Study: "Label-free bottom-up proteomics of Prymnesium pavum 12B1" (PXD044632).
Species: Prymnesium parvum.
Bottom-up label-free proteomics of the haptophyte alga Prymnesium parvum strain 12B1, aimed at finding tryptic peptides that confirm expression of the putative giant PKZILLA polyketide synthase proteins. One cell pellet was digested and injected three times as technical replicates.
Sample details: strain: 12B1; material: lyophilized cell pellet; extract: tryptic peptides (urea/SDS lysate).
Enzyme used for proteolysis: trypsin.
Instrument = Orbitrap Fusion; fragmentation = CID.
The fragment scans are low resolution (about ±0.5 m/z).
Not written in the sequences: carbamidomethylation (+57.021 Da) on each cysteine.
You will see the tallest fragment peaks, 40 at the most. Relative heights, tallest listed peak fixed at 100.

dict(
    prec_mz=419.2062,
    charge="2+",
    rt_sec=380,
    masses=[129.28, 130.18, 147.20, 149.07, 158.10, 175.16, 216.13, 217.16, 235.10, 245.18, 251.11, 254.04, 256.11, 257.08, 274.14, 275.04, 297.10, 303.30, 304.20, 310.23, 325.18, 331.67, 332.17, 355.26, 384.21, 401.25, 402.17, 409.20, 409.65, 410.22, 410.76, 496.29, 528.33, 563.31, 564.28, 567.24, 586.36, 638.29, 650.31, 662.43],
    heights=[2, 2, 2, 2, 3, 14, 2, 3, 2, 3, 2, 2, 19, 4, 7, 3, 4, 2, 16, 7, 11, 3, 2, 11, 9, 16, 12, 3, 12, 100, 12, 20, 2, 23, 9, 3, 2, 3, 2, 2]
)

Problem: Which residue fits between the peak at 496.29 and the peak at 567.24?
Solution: Difference 70.95, in line with alanine (A) (residue mass 71.04).

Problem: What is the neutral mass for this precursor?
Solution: Applying (m/z − 1.00728) × 2 yields 836.398 Da.

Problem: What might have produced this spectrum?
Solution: {"QAAAGEYK": "very high, 99%"}

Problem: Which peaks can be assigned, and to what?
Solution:
147.20: y1
310.23: y2
496.29: y4
567.24: y5
638.29: y6
355.26: y7 2+
528.33: b6
254.04: b3-NH3
325.18: b4-NH3
410.22: parent-H2O 2+

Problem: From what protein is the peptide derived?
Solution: CFA20 domain-containing protein (AB1Y20_022849, A0AB34JEJ0), residues 190 to 197.

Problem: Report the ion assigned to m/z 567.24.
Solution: The ion y5 accounts for m/z 567.24: the last 5 residues (AGEYK), charge 1+.